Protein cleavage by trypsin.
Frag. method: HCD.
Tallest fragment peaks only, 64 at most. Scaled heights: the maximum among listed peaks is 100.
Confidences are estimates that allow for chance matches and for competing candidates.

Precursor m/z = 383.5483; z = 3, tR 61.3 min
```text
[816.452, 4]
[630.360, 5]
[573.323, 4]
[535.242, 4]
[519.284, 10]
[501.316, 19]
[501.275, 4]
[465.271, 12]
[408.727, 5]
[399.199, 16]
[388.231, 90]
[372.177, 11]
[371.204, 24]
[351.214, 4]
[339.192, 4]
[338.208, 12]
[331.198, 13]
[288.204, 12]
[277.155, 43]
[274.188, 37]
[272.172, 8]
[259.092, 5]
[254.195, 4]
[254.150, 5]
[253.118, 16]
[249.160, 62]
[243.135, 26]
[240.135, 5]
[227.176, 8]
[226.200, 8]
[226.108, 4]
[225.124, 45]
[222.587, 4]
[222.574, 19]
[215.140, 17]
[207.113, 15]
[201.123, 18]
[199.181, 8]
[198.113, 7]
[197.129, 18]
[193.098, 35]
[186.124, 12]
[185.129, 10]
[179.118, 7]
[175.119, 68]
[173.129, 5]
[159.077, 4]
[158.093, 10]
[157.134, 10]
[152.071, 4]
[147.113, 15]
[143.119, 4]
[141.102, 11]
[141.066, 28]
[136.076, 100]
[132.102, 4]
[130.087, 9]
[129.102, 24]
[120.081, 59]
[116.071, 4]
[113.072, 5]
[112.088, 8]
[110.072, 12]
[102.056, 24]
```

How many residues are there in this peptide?
Residue count: 9.

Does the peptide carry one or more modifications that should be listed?
No, none to report.

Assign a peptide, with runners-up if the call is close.
YIIEELNVR (99%)

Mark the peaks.
- y1, 175.119
- y2, 274.188
- y3, 388.231
- y4, 501.316
- y5, 630.360
- b2, 277.155
- b4, 519.284
- y1-NH3, 158.093
- y3-NH3, 371.204
- b4-H2O, 501.275
- a2, 249.160
- internal II-CO, 199.181
- internal IE-CO, 215.140
- internal IE-H2O, 225.124
- internal II, 227.176
- internal IE, 243.135
- internal EE, 259.092
- internal IEE, 372.177
- imm(E), 102.056
- imm(R-NH3), 112.088
- imm(Y), 136.076